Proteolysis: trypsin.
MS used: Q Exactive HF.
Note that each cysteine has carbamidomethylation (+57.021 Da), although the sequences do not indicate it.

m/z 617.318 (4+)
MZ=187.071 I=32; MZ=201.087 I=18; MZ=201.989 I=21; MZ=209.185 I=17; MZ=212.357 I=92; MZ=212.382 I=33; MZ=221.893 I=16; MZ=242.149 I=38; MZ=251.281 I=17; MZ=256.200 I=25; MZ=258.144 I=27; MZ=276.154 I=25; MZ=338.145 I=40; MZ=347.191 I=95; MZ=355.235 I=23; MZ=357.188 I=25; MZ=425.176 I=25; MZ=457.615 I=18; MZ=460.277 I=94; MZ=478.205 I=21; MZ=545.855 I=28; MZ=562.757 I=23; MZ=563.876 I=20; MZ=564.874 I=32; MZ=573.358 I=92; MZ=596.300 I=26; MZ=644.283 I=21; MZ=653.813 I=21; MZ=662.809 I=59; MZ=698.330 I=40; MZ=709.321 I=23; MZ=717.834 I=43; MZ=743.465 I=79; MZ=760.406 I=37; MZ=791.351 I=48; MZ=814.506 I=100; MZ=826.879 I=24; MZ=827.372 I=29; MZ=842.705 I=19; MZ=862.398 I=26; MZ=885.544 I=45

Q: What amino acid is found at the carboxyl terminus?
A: Lysine, symbol K.

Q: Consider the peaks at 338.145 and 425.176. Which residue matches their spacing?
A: Gap: 87.031 | Match: serine (S) | Residue mass: 87.032

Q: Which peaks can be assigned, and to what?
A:
187.071  DA internal
201.087  b(2)
242.149  AK[+42.0106] internal
258.144  y(2)-H2O
276.154  y(2)
338.145  b(3)
347.191  y(3)
355.235  AK[+42.0106]I internal
425.176  b(4)
460.277  y(4)
478.205  b(5)-H2O
573.358  y(5)
596.300  b(13)-H2O^2+
653.813  b(14)-H2O^2+
662.809  b(14)^2+
698.330  b(15)^2+
717.834  b(16)-H2O^2+
743.465  y(6)
791.351  b(17)^2+
814.506  y(7)
826.879  b(18)^2+
862.398  b(19)^2+
885.544  y(8)

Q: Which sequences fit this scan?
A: AEHSAGKPTAGTTDAGEAAK[+42.0106]ILAEK
Certainty: confident, 99%
Alternative assignments: none

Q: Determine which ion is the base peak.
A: The signal at m/z 814.506 corresponds to y(7), namely the last 7 residues (AKILAEK), charge 1+.

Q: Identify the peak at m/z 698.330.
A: m/z 698.330 is b(15)^2+: the first 15 residues (AEHSAGKPTAGTTDA), charge 2+.

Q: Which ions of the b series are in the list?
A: b2, b3, b4, b14, b15, b17, b18 and b19.